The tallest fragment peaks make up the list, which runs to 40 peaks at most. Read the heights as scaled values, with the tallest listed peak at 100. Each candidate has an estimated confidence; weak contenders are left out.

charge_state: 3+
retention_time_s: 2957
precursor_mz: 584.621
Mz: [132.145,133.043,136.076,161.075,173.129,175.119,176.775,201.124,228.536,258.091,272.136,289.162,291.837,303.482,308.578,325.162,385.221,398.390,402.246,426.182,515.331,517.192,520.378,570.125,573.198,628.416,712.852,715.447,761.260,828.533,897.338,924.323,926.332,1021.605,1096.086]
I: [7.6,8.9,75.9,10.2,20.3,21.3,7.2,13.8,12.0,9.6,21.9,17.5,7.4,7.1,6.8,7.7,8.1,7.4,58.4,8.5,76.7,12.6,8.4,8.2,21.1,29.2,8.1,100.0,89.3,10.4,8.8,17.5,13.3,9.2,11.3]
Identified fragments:
m/z 175.119: y1
m/z 289.162: y2
m/z 402.246: y3
m/z 515.331: y4
m/z 628.416: y5
m/z 715.447: y6
m/z 828.533: y7
m/z 517.192: b4
m/z 761.260: b6
m/z 924.323: b7
m/z 272.136: y2-NH3
m/z 385.221: y3-NH3
m/z 161.075: a1
m/z 173.129: internal LS-CO
m/z 201.124: internal LS
m/z 258.091: internal PC(+57.02)
m/z 573.198: internal PC(+57.02)AED
m/z 133.043: immonium C(cam)
m/z 136.076: immonium Y
Suggested sequence: (+57.02)-MPC(+57.02)AEDYLSLILNR
Assignment confidence: 70%

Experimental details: Proteins were proteolysed with trypsin. Source instrument: Q Exactive.